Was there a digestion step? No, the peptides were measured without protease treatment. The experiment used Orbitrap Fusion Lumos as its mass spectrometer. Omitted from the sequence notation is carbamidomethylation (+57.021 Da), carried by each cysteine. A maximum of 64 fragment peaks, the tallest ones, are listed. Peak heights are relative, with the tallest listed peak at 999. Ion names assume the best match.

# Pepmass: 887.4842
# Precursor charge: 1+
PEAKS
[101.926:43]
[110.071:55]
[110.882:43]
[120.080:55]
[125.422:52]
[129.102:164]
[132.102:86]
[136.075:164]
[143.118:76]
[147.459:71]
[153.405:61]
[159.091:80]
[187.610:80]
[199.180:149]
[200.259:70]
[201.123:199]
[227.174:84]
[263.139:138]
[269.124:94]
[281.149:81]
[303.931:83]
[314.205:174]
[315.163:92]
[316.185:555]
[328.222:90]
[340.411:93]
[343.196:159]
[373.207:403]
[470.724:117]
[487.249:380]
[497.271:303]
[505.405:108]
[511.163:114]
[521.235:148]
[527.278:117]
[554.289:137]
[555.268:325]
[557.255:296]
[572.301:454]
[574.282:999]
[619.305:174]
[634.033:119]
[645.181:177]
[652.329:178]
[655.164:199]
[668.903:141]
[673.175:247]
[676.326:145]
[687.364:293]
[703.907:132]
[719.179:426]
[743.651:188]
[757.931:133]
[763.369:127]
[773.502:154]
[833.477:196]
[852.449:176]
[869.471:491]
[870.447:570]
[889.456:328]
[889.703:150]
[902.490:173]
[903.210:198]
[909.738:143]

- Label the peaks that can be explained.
  132.10: y1, 316.19: y3, 373.21: y4, 487.25: y5, 574.28: y6, 687.36: y7, 201.12: b2, 314.21: b3, 572.30: b6, 557.26: y6-NH3, 497.27: b5-H2O, 554.29: b6-H2O, 652.33: b7-NH3, 869.47: precursor-H2O, 870.45: precursor-NH3, 199.18: int LI-CO, 227.17: int LI, 269.12: int NGP, 315.16: int ISN

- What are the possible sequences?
  SLISNGPSL
Confidence in the match: firm

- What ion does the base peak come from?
  What appears at m/z 574.282 is y6, namely the last 6 residues (SNGPSL), charge 1+.

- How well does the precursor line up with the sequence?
  Taking 887.4833 as the calculated m/z, the error equals +1.0 ppm.

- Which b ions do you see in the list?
  b2, b3 and b6.